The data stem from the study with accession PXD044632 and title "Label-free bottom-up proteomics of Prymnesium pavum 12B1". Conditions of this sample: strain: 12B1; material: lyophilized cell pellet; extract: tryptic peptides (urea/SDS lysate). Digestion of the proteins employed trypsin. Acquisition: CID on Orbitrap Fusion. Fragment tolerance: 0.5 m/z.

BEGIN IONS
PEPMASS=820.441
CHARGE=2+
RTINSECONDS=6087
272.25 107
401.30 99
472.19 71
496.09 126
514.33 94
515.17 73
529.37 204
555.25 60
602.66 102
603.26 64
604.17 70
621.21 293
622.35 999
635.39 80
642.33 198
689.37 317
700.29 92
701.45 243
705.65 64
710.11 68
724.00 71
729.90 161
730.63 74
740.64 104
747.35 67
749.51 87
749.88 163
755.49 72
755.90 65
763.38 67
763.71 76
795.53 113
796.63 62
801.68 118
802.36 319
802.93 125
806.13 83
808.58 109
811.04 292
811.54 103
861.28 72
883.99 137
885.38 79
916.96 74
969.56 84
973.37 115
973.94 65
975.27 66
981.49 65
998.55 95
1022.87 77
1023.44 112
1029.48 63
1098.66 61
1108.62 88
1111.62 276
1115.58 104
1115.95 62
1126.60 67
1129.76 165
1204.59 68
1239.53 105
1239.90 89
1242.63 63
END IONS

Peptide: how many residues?
It contains 14 residues.

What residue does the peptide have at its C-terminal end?
Arginine [R].

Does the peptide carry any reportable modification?
Yes. To be listed: carbamidomethylation on C6.

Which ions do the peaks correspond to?
y2 (272.25), y3 (401.30), y4 (529.37), y5 (642.33), y6 (755.49), parent-H2O++ (811.54), b8 (885.38), y8 (969.56), b9-NH3 (981.49), b9 (998.55), b10 (1111.62), y9 (1129.76), b11 (1239.53), y10 (1242.63)

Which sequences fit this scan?
ANVLLC(cam)DVLIQEPR
Posterior probability: 99%
Alternatives: none

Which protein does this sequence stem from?
Endoplasmic reticulum resident protein 29 C-terminal domain-containing protein (AB1Y20_006658, A0AB34IYP8), residues 66 to 79.

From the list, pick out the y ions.
y2, y3, y4, y5, y6, y8, y9 and y10.

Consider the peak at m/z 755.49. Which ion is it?
m/z 755.49 is y6: the last 6 residues (LIQEPR), charge 1+.

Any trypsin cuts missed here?
None were missed.